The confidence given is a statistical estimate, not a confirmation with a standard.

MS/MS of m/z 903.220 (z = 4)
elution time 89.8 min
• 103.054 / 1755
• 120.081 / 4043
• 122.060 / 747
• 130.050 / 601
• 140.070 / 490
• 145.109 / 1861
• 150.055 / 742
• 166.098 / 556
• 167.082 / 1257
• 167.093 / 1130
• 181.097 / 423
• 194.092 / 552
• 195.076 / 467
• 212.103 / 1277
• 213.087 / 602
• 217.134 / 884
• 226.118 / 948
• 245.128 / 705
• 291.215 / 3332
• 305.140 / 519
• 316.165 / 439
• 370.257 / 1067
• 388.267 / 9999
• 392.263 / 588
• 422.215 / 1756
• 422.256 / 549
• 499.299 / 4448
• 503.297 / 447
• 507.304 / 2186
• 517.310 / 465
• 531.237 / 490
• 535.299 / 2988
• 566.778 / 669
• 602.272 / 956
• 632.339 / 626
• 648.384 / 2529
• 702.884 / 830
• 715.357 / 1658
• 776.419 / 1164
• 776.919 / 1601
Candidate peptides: {"(+144.10)-YNILPEK(+144.10)EEFPFALGVQTLPQTC(+71.04)DEPK(+144.10)": "35%", "none of these": "65%"}
Measured neutral mass: 3608.851 Da
Assignments:
388.27  y2
499.30  y3-H2O
120.08  imm. F
291.22  y1
535.30  b3
648.38  b4
507.30  a3
145.11  intact tag
422.22  b2
776.92  b10++ isotope
776.42  b10++
370.26  y2-H2O
226.12  PQ internal
217.13  FP-CO internal
702.88  b9++
245.13  FP internal
566.78  y8++
632.34  y4
517.31  y3
316.17  PFA internal

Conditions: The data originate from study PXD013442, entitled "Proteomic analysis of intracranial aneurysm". Species: Homo sapiens. The sample: material: brain vessel tissue; groups in itraq mix: control and three intracranial aneurysm subgroups (pooled). The enzyme used for digestion was trypsin. The peptide ions were fragmented by HCD; the mass spectrometer was LTQ Orbitrap.